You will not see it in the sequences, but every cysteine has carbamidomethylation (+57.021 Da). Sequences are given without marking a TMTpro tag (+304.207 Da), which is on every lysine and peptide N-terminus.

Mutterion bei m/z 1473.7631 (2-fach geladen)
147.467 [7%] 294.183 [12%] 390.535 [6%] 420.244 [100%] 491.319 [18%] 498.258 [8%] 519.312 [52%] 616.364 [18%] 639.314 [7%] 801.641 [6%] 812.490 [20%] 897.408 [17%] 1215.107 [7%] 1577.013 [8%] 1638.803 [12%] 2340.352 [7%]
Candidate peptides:
1) DVPPVPTLADIAWIAADEEETYAR: fairly high, 90%
PTMs: only the fixed ones | Formula: C127[13C]7H205N29[15N]2O43 | Monoisotopic mass: 2945.4983 Da | Precursor error: +4.5 ppm | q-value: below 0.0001 | Protein match: Mitochondrial fission regulator 1-like (Mtfr1l, Q9CWE0) | Location: 52-75 | Taxon: Mus musculus
Annotated peaks: 420.24 is b1 | 519.31 is b2 | 812.49 is b5 | 491.32 is a2 | 616.36 is b3 | 897.41 is y7 | 294.18 is internal VPP | 498.26 is internal PTLAD | 639.31 is y5

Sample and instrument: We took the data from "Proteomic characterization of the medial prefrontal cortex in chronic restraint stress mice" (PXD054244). Sample source (organism): Mus musculus. Experimental condition: material: medial prefrontal cortex. The digest was prepared with trypsin. Instrument of acquisition: Orbitrap Fusion Lumos.